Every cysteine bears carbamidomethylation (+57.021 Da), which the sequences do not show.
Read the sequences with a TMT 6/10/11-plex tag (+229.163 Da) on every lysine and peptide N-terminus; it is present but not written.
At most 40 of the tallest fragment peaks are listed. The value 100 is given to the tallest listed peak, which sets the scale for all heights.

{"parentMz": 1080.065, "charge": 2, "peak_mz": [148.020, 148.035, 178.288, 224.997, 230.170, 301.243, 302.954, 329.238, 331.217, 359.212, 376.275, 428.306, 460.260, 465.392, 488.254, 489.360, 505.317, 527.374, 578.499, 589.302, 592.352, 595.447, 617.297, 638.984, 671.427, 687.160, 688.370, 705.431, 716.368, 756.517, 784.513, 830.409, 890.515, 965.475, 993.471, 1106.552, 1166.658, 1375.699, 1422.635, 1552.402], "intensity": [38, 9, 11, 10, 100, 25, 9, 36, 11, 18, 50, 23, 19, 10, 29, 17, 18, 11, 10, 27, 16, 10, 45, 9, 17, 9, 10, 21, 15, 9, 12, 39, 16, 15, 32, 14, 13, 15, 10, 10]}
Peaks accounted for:
- 376.275: y1
- 505.317: y2
- 592.352: y3
- 705.431: y4
- 890.515: y6
- 1166.658: y8
- 359.212: b1
- 488.254: b2
- 617.297: b3
- 716.368: b4
- 830.409: b5
- 993.471: b6
- 1106.552: b7
- 331.217: a1
- 460.260: a2
- 589.302: a3
- 688.370: a4
- 965.475: a6
- 230.170: intact tag
Top candidate: EEEVNYLYGQLSEK
Confidence: 99%
Other candidates: none
Modified residues: only the fixed ones; Chemical formula: C91[13C]8H153N19[15N]2O32; Backbone bonds with an ion: 12 of 13; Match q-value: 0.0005; Stretches of unproven order: G9-Q10

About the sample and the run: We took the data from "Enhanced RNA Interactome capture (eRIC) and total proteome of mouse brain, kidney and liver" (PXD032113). The specimen is from Mus musculus. Organ cryosections UV-crosslinked (254 nm) or not, lysed, poly(A) RNPs captured on LNA2.T beads and RNase-eluted; SP3 digestion, TMT10plex labelling, high-pH fractionation; nano-LC C18 on Orbitrap Fusion Lumos, positive DDA. Conditions of this sample: strain: C57BL/6J; genotype: wild type. Cleaved with trypsin. The measurements were made on Orbitrap Fusion Lumos.